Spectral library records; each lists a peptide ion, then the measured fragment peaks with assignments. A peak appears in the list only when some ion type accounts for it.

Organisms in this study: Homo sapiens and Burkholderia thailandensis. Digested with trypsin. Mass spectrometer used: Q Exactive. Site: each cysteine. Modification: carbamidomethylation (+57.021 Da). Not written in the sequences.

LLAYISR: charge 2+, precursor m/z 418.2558
> 112.088 2 [R-NH3 immonium],
> 136.076 14 [Y immonium],
> 157.134 3 [int. LA-CO],
> 158.093 3 [y1-NH3],
> 173.129 6 [int. IS-CO],
> 175.119 15 [y1],
> 185.129 3 [int. LA],
> 199.181 62 [a2],
> 201.123 4 [int. IS],
> 207.112 5 [int. AY-CO],
> 227.175 25 [b2],
> 235.108 6 [int. AY],
> 245.125 6 [y2-NH3],
> 262.151 4 [y2],
> 298.212 3 [b3],
> 348.192 2 [int. LAY],
> 358.207 4 [y3-NH3],
> 375.235 9 [y3],
> 538.299 24 [y4],
> 591.325 2 [y5-H2O],
> 609.336 100 [y5],
> 722.419 17 [y6]
Probability: 0.99

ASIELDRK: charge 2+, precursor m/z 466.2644
> 102.055 2 [E immonium],
> 129.102 11 [y1-H2O],
> 130.086 3 [y1-NH3],
> 131.082 18 [a2],
> 141.065 2 [b2-H2O],
> 147.113 5 [y1],
> 159.077 19 [b2],
> 173.129 27 [int. SI-CO],
> 183.112 2 [int. SI-H2O],
> 201.124 10 [int. SI],
> 215.139 10 [int. IE-CO],
> 229.117 1 [int. LD],
> 243.134 12 [int. IE],
> 244.165 2 [a3],
> 254.150 23 [b3-H2O],
> 272.161 4 [b3],
> 286.186 3 [y2-NH3],
> 303.214 26 [y2],
> 321.682 7 [y5-H2O++],
> 330.166 3 [int. SIE],
> 330.687 5 [y5++],
> 373.208 1 [a4],
> 383.194 2 [b4-H2O],
> 387.230 29 [y6++],
> 401.206 5 [b4],
> 418.241 15 [y3],
> 421.739 3 [y7-H2O++],
> 430.746 22 [y7++],
> 457.261 5 [precursor-H2O++],
> 513.313 3 [y4-H2O],
> 531.326 51 [y4],
> 642.357 12 [y5-H2O],
> 660.368 100 [y5],
> 756.426 1 [y6-NH3],
> 773.453 27 [y6],
> 785.415 2 [b7],
> 860.484 6 [y7]
Probability: 0.99

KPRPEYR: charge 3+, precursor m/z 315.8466
> 112.087 2 [R-NH3 immonium],
> 136.076 2 [Y immonium],
> 158.093 2 [y1-NH3],
> 175.119 6 [y1],
> 254.161 11 [int. PR],
> 282.642 1 [y4++],
> 310.171 5 [precursor-NH3+++],
> 310.506 6 [precursor-NH3+++ 13C],
> 321.156 1 [y2-NH3],
> 338.182 16 [y2],
> 360.692 2 [y5++],
> 400.707 5 [y6-NH3++],
> 409.219 100 [y6++],
> 449.213 1 [y3-H2O],
> 480.256 10 [int. PRPE],
> 547.253 1 [y4-NH3],
> 564.278 16 [y4],
> 643.316 2 [int. PRPEY]
Probability: 0.99